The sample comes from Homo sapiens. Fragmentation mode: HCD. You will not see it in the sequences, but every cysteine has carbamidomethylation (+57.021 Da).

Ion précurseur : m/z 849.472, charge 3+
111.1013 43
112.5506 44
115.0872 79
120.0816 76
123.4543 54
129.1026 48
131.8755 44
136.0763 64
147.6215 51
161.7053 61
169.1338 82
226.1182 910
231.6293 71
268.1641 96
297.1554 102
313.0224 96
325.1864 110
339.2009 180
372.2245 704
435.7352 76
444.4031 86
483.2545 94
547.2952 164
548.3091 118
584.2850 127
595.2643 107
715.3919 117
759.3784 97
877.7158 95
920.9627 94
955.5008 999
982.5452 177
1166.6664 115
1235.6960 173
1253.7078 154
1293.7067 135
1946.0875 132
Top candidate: PQALHPAPGLLASPQLPVQMQPAGK, probable
Mods: none | Chemical formula: C115H188N32O31S | Calculated monoisotopic mass: 2545.3839 Da | Explained intensity: 77% | Bonds covered: 11 of 24 | Protein's organism: Homo sapiens | Measured neutral mass: 2545.394 Da
Fragment ions: 129.1026 [y1-H2O], 226.1182 [b2], 268.1641 [int PGL], 297.1554 [b3], 325.1864 [int PVQ], 339.2009 [int PQL], 372.2245 [y4], 483.2545 [y5-NH3], 547.2952 [b5], 548.3091 [b11²⁺], 584.2850 [int PVQMQ], 715.3919 [b7], 759.3784 [y7], 955.5008 [y9], 982.5452 [b10], 1166.6664 [b12], 1235.6960 [b13-H2O], 1253.7078 [b13], 1293.7067 [y12]